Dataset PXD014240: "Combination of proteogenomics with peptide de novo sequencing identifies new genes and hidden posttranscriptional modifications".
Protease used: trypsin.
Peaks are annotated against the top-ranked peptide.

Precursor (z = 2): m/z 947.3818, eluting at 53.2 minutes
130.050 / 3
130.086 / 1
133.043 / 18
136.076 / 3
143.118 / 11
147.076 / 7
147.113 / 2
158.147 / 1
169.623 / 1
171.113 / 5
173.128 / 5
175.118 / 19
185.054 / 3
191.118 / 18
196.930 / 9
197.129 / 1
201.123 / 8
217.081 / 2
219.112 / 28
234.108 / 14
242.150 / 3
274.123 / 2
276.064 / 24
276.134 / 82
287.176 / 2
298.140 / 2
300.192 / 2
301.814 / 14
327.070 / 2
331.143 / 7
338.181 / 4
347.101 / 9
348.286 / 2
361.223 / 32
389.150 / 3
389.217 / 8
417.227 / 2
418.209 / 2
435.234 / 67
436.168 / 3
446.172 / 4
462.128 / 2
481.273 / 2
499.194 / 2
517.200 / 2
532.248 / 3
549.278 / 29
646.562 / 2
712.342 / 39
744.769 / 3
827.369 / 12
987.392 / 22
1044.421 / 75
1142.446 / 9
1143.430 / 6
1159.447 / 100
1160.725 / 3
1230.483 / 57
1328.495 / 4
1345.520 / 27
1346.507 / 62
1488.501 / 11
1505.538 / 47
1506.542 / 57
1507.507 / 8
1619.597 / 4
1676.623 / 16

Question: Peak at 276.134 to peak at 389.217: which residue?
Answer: The residue mass of leucine or isoleucine (L/I) is 113.084, which matches the gap of 113.083.

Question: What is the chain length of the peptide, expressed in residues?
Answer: The peptide is 16 residues long.

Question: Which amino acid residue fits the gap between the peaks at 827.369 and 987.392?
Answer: The residue mass of cysteine (C) with carbamidomethylation is 160.031, which matches the gap of 160.023.

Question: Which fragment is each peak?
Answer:
* 175.118 = y1
* 338.181 = y2
* 435.234 = y3
* 549.278 = y4
* 712.342 = y5
* 827.369 = y6
* 987.392 = y7
* 1044.421 = y8
* 1159.447 = y9
* 1230.483 = y10
* 1345.520 = y11
* 1505.538 = y12
* 219.112 = b2
* 276.134 = b3
* 389.217 = b4
* 417.227 = y3-H2O
* 418.209 = y3-NH3
* 532.248 = y4-NH3
* 1328.495 = y11-NH3
* 1488.501 = y12-NH3
* 191.118 = a2
* 361.223 = a4
* 143.118 = GL-CO internal
* 171.113 = GL internal
* 242.150 = AGL internal
* 274.123 = LC[Carbamidomethyl] internal
* 276.064 = C[Carbamidomethyl]D internal
* 331.143 = GLC[Carbamidomethyl] internal
* 347.101 = C[Carbamidomethyl]DA internal
* 389.150 = LC[Carbamidomethyl]D internal
* 446.172 = GLC[Carbamidomethyl]D internal
* 462.128 = C[Carbamidomethyl]DAN[Deamidated] internal
* 133.043 = C(cam) immonium
* 136.076 = Y immonium
* 1506.542 = y12 iso1

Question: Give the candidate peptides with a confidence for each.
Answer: FAGLC[Carbamidomethyl]DAN[Deamidated]GC[Carbamidomethyl]DYNPYR (0.99)

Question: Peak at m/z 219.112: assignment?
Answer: m/z 219.112 represents b2, namely the first 2 residues (FA), charge 1+.

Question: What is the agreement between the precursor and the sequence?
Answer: The mass error is +1.7 ppm, as the calculated m/z is 947.3802.

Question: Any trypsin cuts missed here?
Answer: None were missed.